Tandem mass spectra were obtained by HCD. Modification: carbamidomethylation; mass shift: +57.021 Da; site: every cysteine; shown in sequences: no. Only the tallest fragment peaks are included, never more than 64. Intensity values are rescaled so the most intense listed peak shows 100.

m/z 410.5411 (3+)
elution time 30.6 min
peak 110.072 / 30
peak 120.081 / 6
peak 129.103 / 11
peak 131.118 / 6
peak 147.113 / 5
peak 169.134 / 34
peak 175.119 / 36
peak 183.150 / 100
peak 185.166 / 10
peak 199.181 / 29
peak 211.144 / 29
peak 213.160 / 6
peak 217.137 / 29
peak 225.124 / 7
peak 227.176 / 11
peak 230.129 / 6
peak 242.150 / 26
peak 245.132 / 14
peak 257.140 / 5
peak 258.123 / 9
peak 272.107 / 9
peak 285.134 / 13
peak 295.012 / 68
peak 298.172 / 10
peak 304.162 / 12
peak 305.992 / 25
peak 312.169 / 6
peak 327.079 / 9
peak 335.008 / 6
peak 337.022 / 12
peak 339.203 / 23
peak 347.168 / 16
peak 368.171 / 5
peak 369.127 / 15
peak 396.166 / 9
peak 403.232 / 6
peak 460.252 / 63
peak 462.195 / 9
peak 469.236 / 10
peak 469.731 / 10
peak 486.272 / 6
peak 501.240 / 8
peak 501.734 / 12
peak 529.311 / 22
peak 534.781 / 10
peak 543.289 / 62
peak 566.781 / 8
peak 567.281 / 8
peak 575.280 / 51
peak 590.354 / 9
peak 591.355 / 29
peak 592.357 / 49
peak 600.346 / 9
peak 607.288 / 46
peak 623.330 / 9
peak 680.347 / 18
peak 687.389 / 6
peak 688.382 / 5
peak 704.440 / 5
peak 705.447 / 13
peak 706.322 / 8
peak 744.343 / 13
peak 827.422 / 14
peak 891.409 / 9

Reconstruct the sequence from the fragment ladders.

Precursor m/z 410.5411 at 3+ works out to 1228.601 Da neutral mass.

y series, C-terminal residue first, counted from water plus a proton (19.018):
y1 175.119: +156.101 = R
y2 304.162: +129.043 = E
y3 403.232: +99.070 = V
y4 460.252: +57.020 = G
y5 607.288: +147.036 = M(+15.99)
y6 744.343: +137.055 = H
y7 891.409: +147.066 = F
Final y -> MH+: 338.20 = residues not identified by this step

Starting from a proton (1.007), the b series reads from the N-terminus:
b2 211.144: +210.137 = tentatively L/I + P, order unknown
b3 339.203: +128.059 = Q
b4 486.272: +147.069 = F
b5 623.330: +137.058 = H

These singly charged ions give only part of the sequence: {210.137}QFHM[Oxidation]GVER.

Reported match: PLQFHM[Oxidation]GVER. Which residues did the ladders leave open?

PL accounts for the 210.137 gap (calc. 210.137).
The peptide's calculated mass is 1228.602 Da.

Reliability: 0.99
Peak assignments: 175.119 = y_1, 304.162 = y_2, 403.232 = y_3, 460.252 = y_4, 607.288 = y_5, 744.343 = y_6, 891.409 = y_7, 566.781 = y_9^2+, 211.144 = b_2, 339.203 = b_3, 486.272 = b_4, 623.330 = b_5, 312.169 = b_5^2+, 543.289 = y_5-CH4SO, 680.347 = y_6-CH4SO, 827.422 = y_7-CH4SO, 501.240 = y_8-H2O^2+, 534.781 = y_9-CH4SO^2+, 183.150 = a_2, 110.072 = immonium H, 120.081 = immonium F, 567.281 = y_9^2+ M+1